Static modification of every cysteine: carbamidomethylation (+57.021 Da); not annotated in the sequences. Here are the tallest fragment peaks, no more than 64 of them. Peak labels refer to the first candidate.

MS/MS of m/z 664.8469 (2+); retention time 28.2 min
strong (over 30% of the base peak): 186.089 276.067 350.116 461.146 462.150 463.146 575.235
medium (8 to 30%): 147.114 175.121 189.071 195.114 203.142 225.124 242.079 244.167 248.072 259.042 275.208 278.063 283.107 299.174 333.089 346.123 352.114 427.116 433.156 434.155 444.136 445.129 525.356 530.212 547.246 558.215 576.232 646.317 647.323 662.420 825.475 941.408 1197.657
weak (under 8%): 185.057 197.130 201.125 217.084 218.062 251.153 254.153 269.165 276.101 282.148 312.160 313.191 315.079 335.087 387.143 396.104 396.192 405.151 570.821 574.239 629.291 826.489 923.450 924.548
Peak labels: y1 +K (147.114) | y2 +K (275.208) | y4 +HL (525.356) | y5 +H (662.420) | y6 +Y (825.475) | y7 +V (924.548) | y9^2 +SE (570.821) | y10 +G (1197.657) | b2 +MG (189.071) | b3 +S (276.101) | b4 +E (405.151) | b8 (941.408) | b4-18 (387.143)
Sequences that fit:
- MGSEVYHHLKK, probability 0.90
PTMs: none
Theoretical neutral mass: 1327.6707 Da
Error: +6.4 ppm
Matched intensity: 13%
Bond coverage: 10 of 10
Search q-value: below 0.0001
Measured neutral mass: 1327.679 Da
Residues whose order the peaks leave open: none

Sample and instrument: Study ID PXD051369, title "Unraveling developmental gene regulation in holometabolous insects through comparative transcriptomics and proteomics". Taxon: Bombyx mori. Sample conditions: material: whole animal; time: egg, freshly laid (white); stage: egg. Digestion was done with trypsin. Spectra from Orbitrap Exploris 480, fragmentation method HCD.